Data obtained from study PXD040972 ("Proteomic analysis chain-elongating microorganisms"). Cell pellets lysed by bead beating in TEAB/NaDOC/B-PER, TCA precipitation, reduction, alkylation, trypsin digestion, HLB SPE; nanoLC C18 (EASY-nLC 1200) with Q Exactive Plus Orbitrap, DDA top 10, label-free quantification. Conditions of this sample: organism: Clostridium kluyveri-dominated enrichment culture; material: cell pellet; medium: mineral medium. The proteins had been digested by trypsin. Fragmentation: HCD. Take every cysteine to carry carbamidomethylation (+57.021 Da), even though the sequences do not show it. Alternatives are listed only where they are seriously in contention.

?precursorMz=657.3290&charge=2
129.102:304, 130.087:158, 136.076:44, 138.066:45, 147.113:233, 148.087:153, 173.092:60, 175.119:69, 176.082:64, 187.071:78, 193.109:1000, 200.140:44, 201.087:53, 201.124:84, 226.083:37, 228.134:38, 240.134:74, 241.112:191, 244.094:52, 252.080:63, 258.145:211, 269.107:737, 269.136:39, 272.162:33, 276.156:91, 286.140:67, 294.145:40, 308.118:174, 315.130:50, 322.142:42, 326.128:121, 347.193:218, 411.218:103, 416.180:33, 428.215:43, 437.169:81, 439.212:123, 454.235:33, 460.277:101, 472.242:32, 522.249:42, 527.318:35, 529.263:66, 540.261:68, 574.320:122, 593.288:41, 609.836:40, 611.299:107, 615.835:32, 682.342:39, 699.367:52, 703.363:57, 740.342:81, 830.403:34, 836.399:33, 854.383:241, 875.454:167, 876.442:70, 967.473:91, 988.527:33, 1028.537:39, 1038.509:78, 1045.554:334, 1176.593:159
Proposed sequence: HMGITAENIAEK (confidence 90%) or HMGITAENLAEK (confidence 10%)
Formula: C55H92N16O19S; Calculated monoisotopic mass: 1312.6445 Da; Error: -0.8 ppm; Share of listed intensity explained: 66%; Bonds covered: 11 of 11; Observed mass: 1312.643 Da; Order not shown by the fragments: none
Assigned peaks, taking the likeliest candidate: 147.113 -> y(1); 276.156 -> y(2); 347.193 -> y(3); 460.277 -> y(4); 574.320 -> y(5); 703.363 -> y(6); 875.454 -> y(8); 988.527 -> y(9); 1045.554 -> y(10); 1176.593 -> y(11); 269.107 -> b(2); 326.128 -> b(3); 439.212 -> b(4); 540.261 -> b(5); 611.299 -> b(6); 740.342 -> b(7); 854.383 -> b(8); 967.473 -> b(9); 1038.509 -> b(10); 129.102 -> y(1)-H2O; 130.087 -> y(1)-NH3; 258.145 -> y(2)-H2O; 308.118 -> b(3)-H2O; 522.249 -> b(5)-H2O; 593.288 -> b(6)-H2O; 241.112 -> a(2); 411.218 -> a(4); 173.092 -> TA internal; 200.140 -> NI-CO internal; 201.087 -> AE internal; 226.083 -> EN-H2O internal; 228.134 -> NI internal; 244.094 -> EN internal; 272.162 -> GIT internal; 315.130 -> AEN internal; 416.180 -> TAEN internal; 428.215 -> AENI internal